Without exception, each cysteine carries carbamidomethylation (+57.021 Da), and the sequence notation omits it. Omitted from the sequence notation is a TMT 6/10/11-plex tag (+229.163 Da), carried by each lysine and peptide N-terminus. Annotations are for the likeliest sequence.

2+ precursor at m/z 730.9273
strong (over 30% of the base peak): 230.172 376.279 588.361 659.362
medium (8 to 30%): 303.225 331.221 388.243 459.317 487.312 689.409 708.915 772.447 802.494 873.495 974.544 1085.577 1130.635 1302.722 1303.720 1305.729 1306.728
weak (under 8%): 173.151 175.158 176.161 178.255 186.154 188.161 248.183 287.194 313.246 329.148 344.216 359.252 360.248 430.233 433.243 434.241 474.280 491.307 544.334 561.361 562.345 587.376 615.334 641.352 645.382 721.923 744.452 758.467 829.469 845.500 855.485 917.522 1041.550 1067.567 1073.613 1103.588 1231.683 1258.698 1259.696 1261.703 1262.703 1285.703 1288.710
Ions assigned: 376.28 [y1] | 491.31 [y2] | 588.36 [y3] | 689.41 [y4] | 802.49 [y5] | 917.52 [y6] | 974.54 [y7] | 1073.61 [y8] | 1130.64 [y9] | 331.22 [b1] | 388.24 [b2] | 487.31 [b3] | 544.33 [b4] | 659.36 [b5] | 772.45 [b6] | 873.50 [b7] | 1085.58 [b9] | 359.25 [y1-NH3] | 474.28 [y2-NH3] | 641.35 [b5-H2O] | 855.49 [b7-H2O] | 1067.57 [b9-H2O] | 303.23 [a1] | 360.25 [a2] | 459.32 [a3] | 744.45 [a6] | 845.50 [a7] | 721.92 [precursor-H2O^2] | 329.15 [int GVGD] | 230.17 [whole tag]
Candidate: TGVGDITPDK [0.99]
Formula: C58[13C]8H111N13[15N]2O21
Calculated monoisotopic mass: 1459.8288 Da
Mass error: +7.7 ppm
Backbone bonds with an ion: 9 of 9
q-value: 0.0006
Source protein: Putative cell wall binding repeat 2-containing protein (Dhaf_4483, B8FWI6)
Observed mass: 1459.840 Da
Specificity: one end was not made by the enzyme

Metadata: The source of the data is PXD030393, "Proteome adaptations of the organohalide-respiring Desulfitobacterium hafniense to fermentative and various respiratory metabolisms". The sample under study is from Desulfitobacterium hafniense DCB-2. Conditions of this sample: strain: DCB-2; material: cells; extract: OFF-Gel peptide fraction; fraction: 01. Digestion: trypsin. Spectra from Orbitrap Fusion Lumos, fragmentation method HCD.